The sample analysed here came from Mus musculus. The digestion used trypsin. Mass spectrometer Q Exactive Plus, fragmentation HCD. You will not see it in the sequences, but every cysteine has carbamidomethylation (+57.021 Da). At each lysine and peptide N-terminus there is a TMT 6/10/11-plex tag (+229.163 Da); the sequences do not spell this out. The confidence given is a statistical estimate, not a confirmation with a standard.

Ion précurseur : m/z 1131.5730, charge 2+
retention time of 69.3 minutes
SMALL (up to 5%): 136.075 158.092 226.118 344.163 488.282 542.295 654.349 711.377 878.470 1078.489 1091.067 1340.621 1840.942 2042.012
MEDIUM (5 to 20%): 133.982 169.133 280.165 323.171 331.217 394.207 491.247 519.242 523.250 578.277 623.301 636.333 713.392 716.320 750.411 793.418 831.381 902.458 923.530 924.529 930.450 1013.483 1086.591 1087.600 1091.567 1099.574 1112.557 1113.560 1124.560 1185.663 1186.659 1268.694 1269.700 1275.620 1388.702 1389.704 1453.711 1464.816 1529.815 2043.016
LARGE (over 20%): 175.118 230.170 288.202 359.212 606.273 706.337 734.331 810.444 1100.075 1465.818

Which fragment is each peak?
- 810.444: y7
- 734.331: b4
- 230.170: tag ion
- 706.337: a4
- 359.212: b1
- 175.118: y1
- 288.202: y2
- 606.273: b3
- 793.418: y7-NH3
- 1464.816: y13-CH4SO
- 930.450: b6
- 519.242: b2
- 902.458: a6
- 331.217: a1
- 1389.704: b10-CH4SO iso1
- 1099.574: precursor-CH4SO^2+
- 523.250: PPQAE internal
- 578.277: a3
- 1087.600: y9 iso1
- 1086.591: y9
- 1275.620: b9-CH4SO
- 1388.702: b10-CH4SO
- 491.247: a2
- 713.392: y6
- 1013.483: b7-CH4SO
- 716.320: b4-H2O
- 924.529: y8 iso1
- 1113.560: b8-CH4SO iso1
- 636.333: PPQAEL internal
- 923.530: y8
- 1112.557: b8-CH4SO
- 323.171: PPQ internal
- 394.207: PPQA internal
- 1268.694: y11-CH4SO
- 1186.659: y10 iso1
- 831.381: b5
- 1185.663: y10
- 226.118: QP internal
- 488.282: y4
- 344.163: PVM[Oxidation] internal
- 158.092: y1-NH3
- 136.075: Y immonium

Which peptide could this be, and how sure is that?
1) ECSQPVM[Oxidation]VYIPPQAELR 99%

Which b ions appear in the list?
b1, b2, b3, b4, b5 and b6.

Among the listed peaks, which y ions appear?
y1, y2, y4, y6, y7, y8, y9 and y10.

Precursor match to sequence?
The mass error is -3.2 ppm, as the calculated m/z is 1131.5766.

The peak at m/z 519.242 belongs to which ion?
Ion b2 is the peak at m/z 519.242: the first 2 residues (EC), charge 1+.